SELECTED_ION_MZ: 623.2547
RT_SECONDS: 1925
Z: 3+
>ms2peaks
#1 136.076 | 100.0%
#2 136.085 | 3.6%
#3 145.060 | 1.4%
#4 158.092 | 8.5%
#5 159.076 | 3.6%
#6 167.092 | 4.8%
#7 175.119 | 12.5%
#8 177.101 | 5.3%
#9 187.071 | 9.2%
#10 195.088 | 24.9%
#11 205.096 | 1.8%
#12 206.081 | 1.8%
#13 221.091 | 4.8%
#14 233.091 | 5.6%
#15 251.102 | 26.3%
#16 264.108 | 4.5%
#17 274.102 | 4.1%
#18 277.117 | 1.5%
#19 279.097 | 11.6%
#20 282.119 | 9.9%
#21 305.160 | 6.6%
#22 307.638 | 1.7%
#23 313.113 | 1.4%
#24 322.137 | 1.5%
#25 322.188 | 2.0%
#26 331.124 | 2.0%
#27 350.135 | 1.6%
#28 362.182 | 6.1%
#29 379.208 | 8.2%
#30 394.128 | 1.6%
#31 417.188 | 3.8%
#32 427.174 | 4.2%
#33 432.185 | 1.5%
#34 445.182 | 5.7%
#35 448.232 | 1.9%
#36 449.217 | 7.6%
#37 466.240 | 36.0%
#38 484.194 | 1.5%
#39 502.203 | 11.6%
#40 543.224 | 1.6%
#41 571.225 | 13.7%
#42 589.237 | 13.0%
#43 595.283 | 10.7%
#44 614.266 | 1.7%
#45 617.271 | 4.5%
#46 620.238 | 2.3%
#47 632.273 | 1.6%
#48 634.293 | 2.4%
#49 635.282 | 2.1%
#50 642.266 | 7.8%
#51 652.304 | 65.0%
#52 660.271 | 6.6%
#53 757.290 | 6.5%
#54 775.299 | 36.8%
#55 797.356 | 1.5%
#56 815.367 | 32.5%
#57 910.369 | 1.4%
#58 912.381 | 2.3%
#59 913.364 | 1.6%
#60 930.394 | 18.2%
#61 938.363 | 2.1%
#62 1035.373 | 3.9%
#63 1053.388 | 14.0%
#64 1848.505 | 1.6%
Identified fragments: 136.076 (imm(Y)), 652.304 (y6), 775.299 (b8), 466.240 (y4), 815.367 (y7), 251.102 (SY internal), 195.088 (b2), 930.394 (y8), 1053.388 (b10), 571.225 (b6-H2O), 589.237 (b6), 175.119 (y1), 502.203 (b5), 279.097 (DY internal), 595.283 (y5), 282.119 (b3), 187.071 (AD internal), 158.092 (y1-NH3), 379.208 (y3), 642.266 (b7-H2O), 449.217 (y4-NH3), 660.271 (b7), 305.160 (y2-NH3), 757.290 (b8-H2O), 362.182 (y3-NH3), 445.182 (b4), 233.091 (SY-H2O internal), 177.101 (GF-CO internal), 167.092 (a2), 221.091 (YG internal), 264.108 (b3-H2O), 427.174 (b4-H2O), 274.102 (SAD internal), 1035.373 (b10-H2O), 417.188 (a4), 159.076 (SA internal), 634.293 (y6-H2O), 912.381 (y8-H2O), 938.363 (b9), 635.282 (y6-NH3), 322.188 (y2), 331.124 (GSAD internal), 448.232 (y4-H2O), 205.096 (GF internal), 350.135 (ADY internal), 913.364 (y8-NH3), 797.356 (y7-H2O), 484.194 (b5-H2O), 145.060 (GS internal), 910.369 (a9)
Proposed peptide: HGSYGSADYDYGESGFR (confidence 0.99)
PTMs: none
Calculated monoisotopic mass: 1866.7445 Da
Error: -1.2 ppm
Share of listed intensity explained: 95%
Cleavages seen: 15 of 16
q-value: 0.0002
From protein: Filaggrin (FLG, P20930)
Position in protein: 3976-3992
Stretches of unproven order: H1-G2

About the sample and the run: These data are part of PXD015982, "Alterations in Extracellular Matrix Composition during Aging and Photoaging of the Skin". The sample was obtained from Homo sapiens. Sample details: material: skin, hip. Enzyme: trypsin. Analysis was carried out on LTQ Orbitrap Velos.